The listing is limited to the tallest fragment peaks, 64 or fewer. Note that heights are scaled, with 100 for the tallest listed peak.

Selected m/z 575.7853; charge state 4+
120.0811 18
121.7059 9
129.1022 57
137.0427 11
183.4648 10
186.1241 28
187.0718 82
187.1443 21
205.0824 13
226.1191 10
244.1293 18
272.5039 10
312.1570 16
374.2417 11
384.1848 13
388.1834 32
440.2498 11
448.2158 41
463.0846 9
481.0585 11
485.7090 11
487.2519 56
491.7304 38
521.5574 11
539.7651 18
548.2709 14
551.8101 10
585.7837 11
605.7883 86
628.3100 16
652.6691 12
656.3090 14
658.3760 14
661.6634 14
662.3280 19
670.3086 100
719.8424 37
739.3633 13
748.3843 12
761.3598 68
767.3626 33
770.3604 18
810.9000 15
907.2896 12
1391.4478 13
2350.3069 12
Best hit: DMRNLHQSLDEVTVKDTLEG
Confidence in the match: firm
PTMs: none; Chemical formula: C95H158N28O36S; Calculated monoisotopic mass: 2299.1114 Da; Precursor mass error: +0.3 ppm; Matched intensity: 58%; Bonds covered: 11 of 19; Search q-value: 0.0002; From protein: ubiquitinyl hydrolase 1 (LOC113498786, A0A7E5W283); Location: 1891-1910; Organism: Trichoplusia ni
What each peak is:
670.31 → b11++
605.79 → b10++
187.07 → y2-H2O+
761.36 → b13-H2O++
448.22 → b7++
491.73 → b8++
719.84 → b12++
767.36 → b6+
662.33 → y6+
244.13 → int(KD)
770.36 → b13++
539.77 → b9-NH3++
810.90 → b14-H2O++
661.66 → b17+++
548.27 → b9++
205.08 → y2+
384.18 → b6++
739.36 → a6+

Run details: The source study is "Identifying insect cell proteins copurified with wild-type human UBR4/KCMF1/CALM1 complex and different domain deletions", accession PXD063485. Biological source: Trichoplusia ni. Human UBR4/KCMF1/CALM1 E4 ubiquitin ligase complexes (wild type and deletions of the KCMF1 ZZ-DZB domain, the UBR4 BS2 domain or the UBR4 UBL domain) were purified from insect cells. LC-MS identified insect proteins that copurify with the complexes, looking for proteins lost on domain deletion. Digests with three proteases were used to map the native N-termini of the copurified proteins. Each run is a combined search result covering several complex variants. Experimental condition: strain: High Five cells; material: purified recombinant human UBR4/KCMF1/CALM1 complex with copurified insect proteins; extract: HisTrap affinity and size-exclusion purification. Enzyme: Asp-N. For these measurements the instrument was Orbitrap Exploris 480 and fragmentation was done by HCD.